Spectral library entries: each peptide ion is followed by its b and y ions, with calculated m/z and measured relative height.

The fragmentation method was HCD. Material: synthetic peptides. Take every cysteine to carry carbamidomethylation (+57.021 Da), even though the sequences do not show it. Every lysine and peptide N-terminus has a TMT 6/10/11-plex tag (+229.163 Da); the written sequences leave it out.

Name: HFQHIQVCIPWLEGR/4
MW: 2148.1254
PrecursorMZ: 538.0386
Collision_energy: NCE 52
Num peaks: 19
175.119 21 y1
184.118 2 b1^2
232.140 41 y2
257.652 1 b2^2
321.682 18 b3^2
340.857 2 b6^3
361.183 19 y3
367.229 36 b1
379.203 5 y6^2
390.211 99 b4^2
446.753 21 b5^2
474.267 32 y4
510.782 27 b6^2
514.298 36 b2
642.356 100 b3
660.346 21 y5
757.399 18 y6
779.415 29 b4
892.499 4 b5

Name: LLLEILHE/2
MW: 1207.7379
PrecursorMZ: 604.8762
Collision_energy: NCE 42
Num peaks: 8
285.119 42 y2
343.254 20 b1
398.203 3 y3
456.338 27 b2
569.422 29 b3
698.465 100 b4
811.549 29 b5
924.633 5 b6

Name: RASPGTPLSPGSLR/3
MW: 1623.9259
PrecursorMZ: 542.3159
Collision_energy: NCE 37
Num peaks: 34
175.119 39 y1
193.639 4 b1^2
229.158 3 b2^2
265.158 22 y5^2
272.674 12 b3^2
288.203 3 y2
308.674 3 y6^2
321.200 1 b4^2
349.711 16 b5^2
375.235 3 y3
400.235 33 b6^2
413.743 13 y8^2
432.257 17 y4
448.761 17 b7^2
464.267 2 y9^2
505.303 32 b8^2
529.309 94 y5
541.304 5 y11^2
544.340 3 b3
548.819 27 b9^2
597.346 3 b10^2
616.341 100 y6
625.856 6 b11^2
669.372 9 b12^2
698.415 13 b5
725.914 4 b13^2
729.425 41 y7
799.462 27 b6
826.478 69 y8
927.526 4 y9
984.547 5 y10
1009.599 5 b8
1081.600 5 y11
1096.631 5 b9

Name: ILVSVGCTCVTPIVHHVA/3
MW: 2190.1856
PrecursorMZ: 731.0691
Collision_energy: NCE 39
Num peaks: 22
189.123 4 y2
326.182 44 y3
343.254 31 b1
386.727 13 y7^2
437.251 4 y8^2
456.338 52 b2
463.241 41 y4
555.407 72 b3
562.310 16 y5
642.439 100 b4
675.394 4 y6
741.507 34 b5
772.446 30 y7
798.529 57 b6
873.494 14 y8
958.559 15 b7
972.562 6 y9
1059.607 8 b8
1132.593 4 y10
1219.638 5 b9
1233.641 3 y11
1318.706 1 b10